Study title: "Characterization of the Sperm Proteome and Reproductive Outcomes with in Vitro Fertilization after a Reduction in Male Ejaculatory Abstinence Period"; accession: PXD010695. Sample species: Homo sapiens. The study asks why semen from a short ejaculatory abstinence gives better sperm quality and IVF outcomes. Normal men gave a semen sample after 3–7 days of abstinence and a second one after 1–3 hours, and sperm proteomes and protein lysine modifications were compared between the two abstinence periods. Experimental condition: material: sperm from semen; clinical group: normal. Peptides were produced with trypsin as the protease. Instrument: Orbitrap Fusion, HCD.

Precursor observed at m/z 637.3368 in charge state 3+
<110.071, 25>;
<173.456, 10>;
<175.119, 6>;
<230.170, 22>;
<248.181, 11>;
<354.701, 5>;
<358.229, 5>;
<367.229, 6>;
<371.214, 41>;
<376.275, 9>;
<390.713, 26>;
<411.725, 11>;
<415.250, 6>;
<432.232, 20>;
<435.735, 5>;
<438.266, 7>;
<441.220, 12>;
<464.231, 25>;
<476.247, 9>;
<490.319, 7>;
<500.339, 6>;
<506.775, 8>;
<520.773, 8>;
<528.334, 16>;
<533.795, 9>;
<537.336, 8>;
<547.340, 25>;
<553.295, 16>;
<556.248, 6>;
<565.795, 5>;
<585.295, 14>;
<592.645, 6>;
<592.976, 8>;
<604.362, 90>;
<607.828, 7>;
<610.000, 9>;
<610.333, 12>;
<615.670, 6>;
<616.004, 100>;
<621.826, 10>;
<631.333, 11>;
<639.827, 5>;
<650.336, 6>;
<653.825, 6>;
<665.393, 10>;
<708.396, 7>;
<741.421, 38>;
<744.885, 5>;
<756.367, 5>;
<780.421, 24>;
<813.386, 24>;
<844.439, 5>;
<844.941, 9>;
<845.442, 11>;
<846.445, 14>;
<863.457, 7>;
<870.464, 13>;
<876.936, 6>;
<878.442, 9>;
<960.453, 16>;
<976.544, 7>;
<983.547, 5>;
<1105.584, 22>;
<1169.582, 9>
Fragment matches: 376.275 [y1] | 490.319 [y2] | 547.340 [y3] | 604.362 [y4] | 741.421 [y5] | 371.214 [y5++] | 870.464 [y6] | 435.735 [y6++] | 983.547 [y7] | 565.795 [y8++] | 358.229 [b1] | 415.250 [b2] | 528.334 [b3] | 665.393 [b4] | 780.421 [b5] | 390.713 [b5++] | 464.231 [b6++] | 520.773 [b7++] | 1169.582 [b8] | 585.295 [b8++] | 653.825 [b9++] | 533.795 [y8-CH4SO++] | 863.457 [b6-CH4SO] | 976.544 [b7-CH4SO] | 1105.584 [b8-CH4SO] | 500.339 [a3] | 616.004 [precursor-CH4SO+++] | 631.333 [precursor-H2O+++] | 110.071 [immonium H] | 230.170 [whole tag]
Suggested sequence: [TMT6plex]-QGIHDM[Oxidation]LEHGGNK[TMT6plex], probability 99%
PTMs: a TMT 6/10/11-plex tag on the N-terminus, oxidation on M6 and a TMT 6/10/11-plex tag on K13
Calculated mass: 1908.9882 Da
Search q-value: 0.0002
Source protein: Parkin coregulated gene protein (PACRG, Q96M98)
Position in protein: 129-141
Observed mass: 1908.989 Da